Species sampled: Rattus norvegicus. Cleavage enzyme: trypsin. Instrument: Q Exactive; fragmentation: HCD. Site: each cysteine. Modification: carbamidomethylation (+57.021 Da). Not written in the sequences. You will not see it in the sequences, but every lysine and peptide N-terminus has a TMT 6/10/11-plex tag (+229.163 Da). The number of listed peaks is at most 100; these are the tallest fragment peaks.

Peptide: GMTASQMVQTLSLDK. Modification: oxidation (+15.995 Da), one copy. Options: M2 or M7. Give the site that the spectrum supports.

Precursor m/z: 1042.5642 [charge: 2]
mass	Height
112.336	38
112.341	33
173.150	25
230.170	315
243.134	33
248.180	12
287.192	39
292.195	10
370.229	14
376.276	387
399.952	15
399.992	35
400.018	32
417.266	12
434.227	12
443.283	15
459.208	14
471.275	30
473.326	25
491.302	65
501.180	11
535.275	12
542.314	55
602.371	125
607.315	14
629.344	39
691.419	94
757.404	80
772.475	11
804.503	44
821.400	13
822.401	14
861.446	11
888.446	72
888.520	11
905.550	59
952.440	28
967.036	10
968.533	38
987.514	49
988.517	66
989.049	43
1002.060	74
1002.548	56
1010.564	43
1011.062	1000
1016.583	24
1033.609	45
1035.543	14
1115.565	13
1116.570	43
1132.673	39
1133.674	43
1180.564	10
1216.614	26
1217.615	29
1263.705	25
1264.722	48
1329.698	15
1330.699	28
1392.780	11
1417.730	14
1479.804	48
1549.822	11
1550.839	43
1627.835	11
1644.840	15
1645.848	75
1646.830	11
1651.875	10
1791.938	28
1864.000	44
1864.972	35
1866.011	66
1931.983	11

Assigned site M2: GM(+15.99)TASQMVQTLSLDK. Checked against b2+ at 434.227, b3+ at 535.275 and b6+ at 821.400: M2 fits, no fit for M7.

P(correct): 99%
Peak labels:
376.276: y1+
491.302: y2+
691.419: y4+
804.503: y5+
905.550: y6+
1033.609: y7+
1132.673: y8+
287.192: b1+
434.227: b2+
535.275: b3+
821.400: b6+
952.440: b7+
888.520: y6-NH3+
1016.583: y7-NH3+
370.229: b2-CH4SO+
471.275: b3-CH4SO+
542.314: b4-CH4SO+
629.344: b5-CH4SO+
757.404: b6-CH4SO+
888.446: b7-CH4SO+
987.514: b8-CH4SO+
1115.565: b9-CH4SO+
1216.614: b10-CH4SO+
1329.698: b11-CH4SO+
1644.840: b14-CH4SO+
1010.564: precursor-CH4SO++
230.170: intact tag
822.401: b6+ 13C
1133.674: y8+ 13C
1217.615: b10-CH4SO+ 13C